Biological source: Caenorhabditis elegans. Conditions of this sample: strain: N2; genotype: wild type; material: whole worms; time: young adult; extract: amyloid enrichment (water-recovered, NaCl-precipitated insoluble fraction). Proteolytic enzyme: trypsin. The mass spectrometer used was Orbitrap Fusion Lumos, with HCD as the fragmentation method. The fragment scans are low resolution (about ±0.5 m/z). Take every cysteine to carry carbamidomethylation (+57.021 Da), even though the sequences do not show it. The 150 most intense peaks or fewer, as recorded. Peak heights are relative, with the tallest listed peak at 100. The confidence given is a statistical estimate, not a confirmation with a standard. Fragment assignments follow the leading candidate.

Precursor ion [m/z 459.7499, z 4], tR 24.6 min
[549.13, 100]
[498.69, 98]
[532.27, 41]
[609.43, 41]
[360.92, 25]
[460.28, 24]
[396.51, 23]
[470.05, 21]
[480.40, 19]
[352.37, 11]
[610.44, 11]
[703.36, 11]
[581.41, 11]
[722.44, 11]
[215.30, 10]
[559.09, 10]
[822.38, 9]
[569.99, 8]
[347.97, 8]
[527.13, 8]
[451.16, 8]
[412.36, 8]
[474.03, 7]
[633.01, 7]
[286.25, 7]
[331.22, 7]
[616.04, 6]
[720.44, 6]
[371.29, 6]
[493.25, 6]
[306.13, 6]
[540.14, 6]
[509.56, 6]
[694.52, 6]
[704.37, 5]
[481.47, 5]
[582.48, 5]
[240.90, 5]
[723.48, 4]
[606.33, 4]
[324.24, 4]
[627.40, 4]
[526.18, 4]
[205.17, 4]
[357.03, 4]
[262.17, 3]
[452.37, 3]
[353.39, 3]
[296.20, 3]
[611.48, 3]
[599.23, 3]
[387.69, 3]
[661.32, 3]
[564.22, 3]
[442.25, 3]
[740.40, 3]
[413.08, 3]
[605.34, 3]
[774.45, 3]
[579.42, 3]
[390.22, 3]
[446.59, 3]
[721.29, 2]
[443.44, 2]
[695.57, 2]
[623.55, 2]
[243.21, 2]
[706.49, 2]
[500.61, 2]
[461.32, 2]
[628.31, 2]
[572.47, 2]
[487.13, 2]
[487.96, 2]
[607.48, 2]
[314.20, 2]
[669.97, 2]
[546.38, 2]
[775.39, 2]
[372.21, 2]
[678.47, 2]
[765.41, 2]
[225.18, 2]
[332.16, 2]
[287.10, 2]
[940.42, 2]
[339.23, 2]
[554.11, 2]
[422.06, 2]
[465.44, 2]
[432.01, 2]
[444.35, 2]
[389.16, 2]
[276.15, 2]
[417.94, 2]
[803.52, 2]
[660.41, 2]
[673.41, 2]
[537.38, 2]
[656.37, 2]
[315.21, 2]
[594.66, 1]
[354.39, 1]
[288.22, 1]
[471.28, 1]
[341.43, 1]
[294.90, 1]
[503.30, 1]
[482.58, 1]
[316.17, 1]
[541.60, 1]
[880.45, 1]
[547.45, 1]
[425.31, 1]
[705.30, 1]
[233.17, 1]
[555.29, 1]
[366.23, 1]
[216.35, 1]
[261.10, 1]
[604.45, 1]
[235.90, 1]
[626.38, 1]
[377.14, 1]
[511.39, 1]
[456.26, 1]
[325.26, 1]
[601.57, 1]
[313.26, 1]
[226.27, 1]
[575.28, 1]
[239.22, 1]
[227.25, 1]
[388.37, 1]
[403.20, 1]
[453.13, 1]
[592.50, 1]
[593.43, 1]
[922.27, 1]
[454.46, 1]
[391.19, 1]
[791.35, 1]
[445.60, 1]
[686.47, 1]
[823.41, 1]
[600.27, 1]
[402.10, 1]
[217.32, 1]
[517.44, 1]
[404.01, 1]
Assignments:
y2+	331.22
y5+	720.44
y5++	360.92
y6++	396.51
y7++	470.05
y8++	498.69
y9++	549.13
y13+++	532.27
y14+++	569.99
b2+	243.21
b5+	627.40
b6+	740.40
b10++	559.09
y5-NH3+	703.36
b3-H2O+	324.24
b4-H2O+	480.40
b5-H2O+	609.43
b6-H2O+	722.44
b14-H2O++	822.38
a2+	215.30
b4-H2O+ isotope	481.47
b5-H2O+ isotope	610.44
b5+ isotope	628.31
y5-NH3+ isotope	704.37
y5+ isotope	721.29
Sequence: ELVREITGFAPYERR
ID confidence: confident, 99%
Modified residues: none | Elemental formula: C82H130N24O24 | Calculated mass: 1834.9690 Da | Error: +0.8 ppm | Matched intensity: 58% | Bond coverage: 9 of 14 | Protein: Large ribosomal subunit protein eL36 (rpl-36, P49181) | Position in protein: 44-58 | Precursor neutral mass: 1834.970 Da